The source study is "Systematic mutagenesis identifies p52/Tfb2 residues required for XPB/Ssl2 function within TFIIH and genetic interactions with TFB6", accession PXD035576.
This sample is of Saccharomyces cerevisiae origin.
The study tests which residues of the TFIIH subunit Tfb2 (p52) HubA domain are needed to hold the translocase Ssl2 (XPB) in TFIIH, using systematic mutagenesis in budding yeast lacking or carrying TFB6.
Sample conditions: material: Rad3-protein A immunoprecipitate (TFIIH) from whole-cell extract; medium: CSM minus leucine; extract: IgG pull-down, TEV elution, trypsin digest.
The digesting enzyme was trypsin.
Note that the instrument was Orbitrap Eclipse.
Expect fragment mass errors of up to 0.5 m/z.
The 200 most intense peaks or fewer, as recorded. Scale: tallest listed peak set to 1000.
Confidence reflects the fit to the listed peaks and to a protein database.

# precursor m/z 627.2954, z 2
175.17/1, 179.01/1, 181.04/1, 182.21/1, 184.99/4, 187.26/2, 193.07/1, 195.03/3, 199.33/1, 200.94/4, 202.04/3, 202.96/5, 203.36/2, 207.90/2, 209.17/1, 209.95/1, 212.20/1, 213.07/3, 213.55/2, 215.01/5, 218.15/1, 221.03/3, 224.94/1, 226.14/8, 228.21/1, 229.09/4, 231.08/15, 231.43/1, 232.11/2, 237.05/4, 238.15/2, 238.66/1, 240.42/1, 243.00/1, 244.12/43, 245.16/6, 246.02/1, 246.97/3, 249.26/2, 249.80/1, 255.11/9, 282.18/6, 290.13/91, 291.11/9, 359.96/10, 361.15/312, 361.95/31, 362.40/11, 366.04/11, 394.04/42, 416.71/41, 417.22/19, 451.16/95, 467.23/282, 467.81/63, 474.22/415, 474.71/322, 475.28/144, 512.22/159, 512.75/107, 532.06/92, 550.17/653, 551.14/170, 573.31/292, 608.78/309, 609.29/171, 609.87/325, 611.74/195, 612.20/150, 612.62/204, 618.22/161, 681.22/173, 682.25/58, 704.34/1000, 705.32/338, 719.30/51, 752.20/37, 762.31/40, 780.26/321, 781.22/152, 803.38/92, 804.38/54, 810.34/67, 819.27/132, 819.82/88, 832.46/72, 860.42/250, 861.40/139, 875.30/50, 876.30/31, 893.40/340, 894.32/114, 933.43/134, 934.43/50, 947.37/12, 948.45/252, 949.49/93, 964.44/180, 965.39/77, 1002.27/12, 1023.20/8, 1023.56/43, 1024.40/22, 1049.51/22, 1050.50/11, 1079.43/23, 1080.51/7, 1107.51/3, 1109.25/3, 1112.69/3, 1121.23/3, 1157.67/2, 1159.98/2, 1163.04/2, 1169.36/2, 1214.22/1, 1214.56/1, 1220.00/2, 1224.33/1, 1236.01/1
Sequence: DDYGVMVLADR [very strong, 99%]
Modified residues: none
Molecular formula: C53H84N14O19S
Monoisotopic mass: 1252.5758 Da
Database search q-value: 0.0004
Protein match: General transcription and DNA repair factor IIH helicase subunit XPD/RAD3 (RAD3, P06839)
Measured neutral mass: 1252.576 Da
Fragment matches:
- y2, 290.13
- y3, 361.15
- y3 iso1, 361.95
- b3, 394.04
- b4, 451.16
- y4, 474.22
- y9 2+, 512.22
- b5, 550.17
- b5 iso1, 551.14
- y5, 573.31
- p-H2O 2+, 618.22
- b6, 681.22
- b6 iso1, 682.25
- y6, 704.34
- y6 iso1, 705.32
- a7, 752.20
- b7-H2O, 762.31
- b7, 780.26
- b7 iso1, 781.22
- y7, 803.38
- y7 iso1, 804.38
- y8, 860.42
- y8 iso1, 861.40
- b8-H2O, 875.30
- b8-H2O iso1, 876.30
- b8, 893.40
- b8 iso1, 894.32
- b9, 964.44
- b9 iso1, 965.39
- y9, 1023.56
- y9 iso1, 1024.40
- b10, 1079.43
- b10 iso1, 1080.51